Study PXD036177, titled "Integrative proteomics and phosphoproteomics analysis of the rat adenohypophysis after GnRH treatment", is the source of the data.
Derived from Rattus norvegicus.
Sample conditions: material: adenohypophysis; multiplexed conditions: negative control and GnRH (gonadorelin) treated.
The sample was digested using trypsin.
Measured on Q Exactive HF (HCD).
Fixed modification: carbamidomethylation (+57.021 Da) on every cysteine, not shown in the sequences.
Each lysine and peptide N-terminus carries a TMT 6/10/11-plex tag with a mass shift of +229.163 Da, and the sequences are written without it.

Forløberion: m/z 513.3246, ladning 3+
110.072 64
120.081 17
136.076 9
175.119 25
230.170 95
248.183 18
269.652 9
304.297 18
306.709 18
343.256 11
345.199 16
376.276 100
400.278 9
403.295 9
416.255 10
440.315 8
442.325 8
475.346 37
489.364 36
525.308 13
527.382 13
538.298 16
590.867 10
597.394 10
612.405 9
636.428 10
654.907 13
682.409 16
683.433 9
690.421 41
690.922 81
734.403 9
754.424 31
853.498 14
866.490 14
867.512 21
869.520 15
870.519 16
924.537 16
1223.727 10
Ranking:
1. DKEAFIK (confident, 98%)
Molecular formula: C63[13C]12H123N12[15N]3O18; Calculated monoisotopic mass: 1536.9484 Da; Bond coverage: 5 of 6; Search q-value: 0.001; Residues whose order the peaks leave open: K2-E3
Fragment annotation: immonium F = 120.081, tag ion = 230.170, b1 = 345.199, y1 = 376.276, b3²⁺ = 416.255, y2 = 489.364, b5²⁺ = 525.308, y6²⁺ = 597.394, y3 = 636.428